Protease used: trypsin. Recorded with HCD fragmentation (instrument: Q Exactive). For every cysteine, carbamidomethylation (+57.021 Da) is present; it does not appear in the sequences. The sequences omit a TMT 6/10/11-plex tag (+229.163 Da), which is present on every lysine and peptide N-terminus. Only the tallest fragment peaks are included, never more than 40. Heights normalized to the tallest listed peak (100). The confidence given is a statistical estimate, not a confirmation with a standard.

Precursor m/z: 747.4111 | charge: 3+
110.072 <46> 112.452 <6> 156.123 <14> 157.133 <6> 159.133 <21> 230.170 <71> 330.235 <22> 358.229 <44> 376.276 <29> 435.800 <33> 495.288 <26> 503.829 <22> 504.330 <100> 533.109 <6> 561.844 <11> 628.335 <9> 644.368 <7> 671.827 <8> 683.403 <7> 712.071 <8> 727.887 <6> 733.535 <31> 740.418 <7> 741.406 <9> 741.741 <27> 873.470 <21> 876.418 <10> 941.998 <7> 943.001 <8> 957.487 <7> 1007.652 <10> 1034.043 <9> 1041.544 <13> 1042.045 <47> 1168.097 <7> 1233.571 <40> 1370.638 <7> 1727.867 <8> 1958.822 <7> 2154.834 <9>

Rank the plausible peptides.
1. QHHEDEIDHHKK [99%]

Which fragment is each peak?
504.330 y4 2+ | 230.170 tag ion | 110.072 imm. H | 358.229 b1 | 1233.571 b8 | 435.800 y3 2+ | 733.535 y2 | 376.276 y1 | 741.741 p-NH3 3+ | 495.288 b2 | 330.235 a1 | 873.470 y10 2+ | 561.844 y5 2+ | 1007.652 y4 | 876.418 b5 | 628.335 y11 3+ | 741.406 p-H2O 3+ | 941.998 y11 2+ | 740.418 y8 2+ | 1370.638 b9